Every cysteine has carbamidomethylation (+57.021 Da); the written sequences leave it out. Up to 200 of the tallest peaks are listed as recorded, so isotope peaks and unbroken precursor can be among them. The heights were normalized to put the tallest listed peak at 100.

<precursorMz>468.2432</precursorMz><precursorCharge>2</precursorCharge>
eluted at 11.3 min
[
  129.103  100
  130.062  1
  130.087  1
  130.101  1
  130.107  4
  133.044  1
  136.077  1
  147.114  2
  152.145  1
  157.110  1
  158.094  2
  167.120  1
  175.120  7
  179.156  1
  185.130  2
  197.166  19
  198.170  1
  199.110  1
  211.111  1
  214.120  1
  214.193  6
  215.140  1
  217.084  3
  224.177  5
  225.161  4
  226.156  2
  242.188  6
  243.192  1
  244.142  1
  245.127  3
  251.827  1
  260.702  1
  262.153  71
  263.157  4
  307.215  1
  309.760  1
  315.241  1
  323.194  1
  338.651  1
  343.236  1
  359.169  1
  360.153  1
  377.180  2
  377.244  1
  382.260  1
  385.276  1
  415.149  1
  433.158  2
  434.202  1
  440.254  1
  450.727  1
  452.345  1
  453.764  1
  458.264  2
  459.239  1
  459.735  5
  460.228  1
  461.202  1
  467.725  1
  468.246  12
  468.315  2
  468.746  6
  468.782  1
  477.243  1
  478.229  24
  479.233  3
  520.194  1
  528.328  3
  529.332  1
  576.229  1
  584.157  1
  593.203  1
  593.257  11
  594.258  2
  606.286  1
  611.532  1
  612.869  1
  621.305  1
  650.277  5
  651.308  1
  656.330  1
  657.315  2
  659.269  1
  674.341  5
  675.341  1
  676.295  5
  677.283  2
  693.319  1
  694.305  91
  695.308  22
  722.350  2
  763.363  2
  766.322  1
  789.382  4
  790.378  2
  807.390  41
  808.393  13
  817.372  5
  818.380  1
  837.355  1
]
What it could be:
#1 KITDTN[Deamidated]SR: 0.99
Modifications: deamidation on N6
Chemical formula: C37H66N12O16
Monoisotopic mass: 934.4720 Da
Bonds covered: 7 of 7
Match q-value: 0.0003
Observed mass: 934.472 Da
Order taken from the database: none
Explained peaks:
mz,ion
157.110,y1-H2O
158.094,y1-NH3
175.120,y1
214.193,a2
215.140,internal IT
217.084,internal TD
224.177,b2-H2O
225.161,b2-NH3
242.188,b2
243.192,b2+i
244.142,y2-H2O
245.127,y2-NH3
262.153,y2
263.157,y2+i
315.241,a3
338.651,y6-H2O^2
343.236,b3
359.169,y3-H2O
360.153,y3-NH3
377.180,y3
433.158,internal TDTN[Deamidated]
440.254,b4-H2O
458.264,b4
459.239,prec-H2O^2
459.735,prec-NH3^2
461.202,y4-NH3
468.246,prec^2
468.746,prec^2+i
478.229,y4
479.233,y4+i
576.229,y5-NH3
593.257,y5
594.258,y5+i
656.330,b6-H2O
657.315,b6-NH3
674.341,b6
675.341,b6+i
676.295,y6-H2O
677.283,y6-NH3
694.305,y6
695.308,y6+i
789.382,y7-H2O
807.390,y7
808.393,y7+i

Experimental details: Digestion protease: trypsin. Run on Orbitrap Exploris 480, fragmented with HCD.